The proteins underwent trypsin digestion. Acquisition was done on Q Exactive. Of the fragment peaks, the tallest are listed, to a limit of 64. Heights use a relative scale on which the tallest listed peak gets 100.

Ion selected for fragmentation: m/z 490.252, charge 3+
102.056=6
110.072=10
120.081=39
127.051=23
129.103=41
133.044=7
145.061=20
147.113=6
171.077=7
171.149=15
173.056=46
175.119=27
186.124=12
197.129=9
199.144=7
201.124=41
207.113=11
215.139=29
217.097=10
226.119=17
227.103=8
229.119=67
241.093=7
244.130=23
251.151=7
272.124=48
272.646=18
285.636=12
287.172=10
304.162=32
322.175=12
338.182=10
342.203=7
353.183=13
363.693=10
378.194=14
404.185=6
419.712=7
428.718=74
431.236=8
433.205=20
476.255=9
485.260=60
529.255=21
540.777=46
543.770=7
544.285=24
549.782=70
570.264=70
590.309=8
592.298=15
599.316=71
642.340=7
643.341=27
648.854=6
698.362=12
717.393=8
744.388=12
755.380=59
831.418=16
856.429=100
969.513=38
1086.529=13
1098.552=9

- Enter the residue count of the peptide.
  13 residues in total.

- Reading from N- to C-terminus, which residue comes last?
  Arginine [R].

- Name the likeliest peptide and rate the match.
  DGVVEITGKHEER
Confidence: 0.99

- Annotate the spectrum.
  175.119 = y1, 304.162 = y2, 433.205 = y3, 570.264 = y4, 285.636 = y4 2+, 698.362 = y5, 755.380 = y6, 378.194 = y6 2+, 856.429 = y7, 428.718 = y7 2+, 969.513 = y8, 485.260 = y8 2+, 1098.552 = y9, 549.782 = y9 2+, 599.316 = y10 2+, 648.854 = y11 2+, 173.056 = b2, 272.124 = b3, 419.712 = y7-H2O 2+, 476.255 = y8-H2O 2+, 540.777 = y9-H2O 2+, 590.309 = y10-H2O 2+, 353.183 = b4-H2O, 145.061 = a2, 244.130 = a3, 171.149 = internal-VV-CO, 186.124 = internal-GK, 197.129 = internal-IT-H2O, 199.144 = internal-VV, 201.124 = internal-VE-CO, 215.139 = internal-IT, 229.119 = internal-VE, 287.172 = internal-TGK, 342.203 = internal-VEI, 102.056 = imm. E, 110.072 = imm. H

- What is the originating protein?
  Heat shock protein beta-1 (HSPB1, P04792), residues 115 to 127.

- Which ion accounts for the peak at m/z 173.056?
  That's b2 at m/z 173.056, in other words the first 2 residues (DG), charge 1+.

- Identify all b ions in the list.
  b2 and b3.

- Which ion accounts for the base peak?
  m/z 856.429: y7, the last 7 residues (TGKHEER), charge 1+.